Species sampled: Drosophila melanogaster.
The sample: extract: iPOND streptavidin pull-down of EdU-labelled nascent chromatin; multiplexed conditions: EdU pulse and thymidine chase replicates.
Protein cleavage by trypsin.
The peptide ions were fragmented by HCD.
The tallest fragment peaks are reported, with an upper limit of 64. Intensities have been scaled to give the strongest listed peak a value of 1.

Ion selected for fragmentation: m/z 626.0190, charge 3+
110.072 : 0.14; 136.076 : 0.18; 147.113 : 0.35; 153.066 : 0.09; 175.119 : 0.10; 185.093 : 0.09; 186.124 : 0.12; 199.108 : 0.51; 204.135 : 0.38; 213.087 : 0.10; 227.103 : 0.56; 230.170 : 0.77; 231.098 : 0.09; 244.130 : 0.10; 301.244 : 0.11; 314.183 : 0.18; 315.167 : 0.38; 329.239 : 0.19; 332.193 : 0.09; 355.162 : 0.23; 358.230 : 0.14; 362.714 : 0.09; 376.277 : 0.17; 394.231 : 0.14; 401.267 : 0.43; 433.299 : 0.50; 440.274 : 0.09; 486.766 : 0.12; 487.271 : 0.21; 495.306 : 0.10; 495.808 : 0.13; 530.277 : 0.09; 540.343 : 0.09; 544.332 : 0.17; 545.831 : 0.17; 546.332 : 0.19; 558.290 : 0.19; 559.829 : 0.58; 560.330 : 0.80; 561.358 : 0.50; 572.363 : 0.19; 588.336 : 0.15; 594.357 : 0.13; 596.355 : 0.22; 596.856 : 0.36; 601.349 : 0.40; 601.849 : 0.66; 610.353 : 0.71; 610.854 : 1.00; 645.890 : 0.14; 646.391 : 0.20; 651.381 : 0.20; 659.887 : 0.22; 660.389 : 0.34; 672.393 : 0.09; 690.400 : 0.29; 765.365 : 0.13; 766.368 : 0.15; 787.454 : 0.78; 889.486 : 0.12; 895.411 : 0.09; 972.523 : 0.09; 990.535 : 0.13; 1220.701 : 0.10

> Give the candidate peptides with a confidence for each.
VK[+229.1629]DSTETVPEQGK[+229.1629] (prob. 99%)

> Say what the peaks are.
376.277 [y1+] | 433.299 [y2+] | 561.358 [y3+] | 690.400 [y4+] | 787.454 [y5+] | 394.231 [y5++] | 572.363 [b3+] | 889.486 [b6+] | 990.535 [b7+] | 544.332 [y3-NH3+] | 672.393 [y4-H2O+] | 972.523 [b7-H2O+] | 486.766 [b7-H2O++] | 230.170 [tag ion]

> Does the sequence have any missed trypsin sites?
1 left uncut: after K2.

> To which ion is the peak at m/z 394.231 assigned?
The peak at m/z 394.231 comes from y5++, that is, the last 5 residues (PEQGK), charge 2+.

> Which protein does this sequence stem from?
NOL1/NOP2/Sun domain family member 4 (l(2)10685, Q9VPX3), residues 100 to 112.

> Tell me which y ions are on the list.
y1, y2, y3, y4 and y5.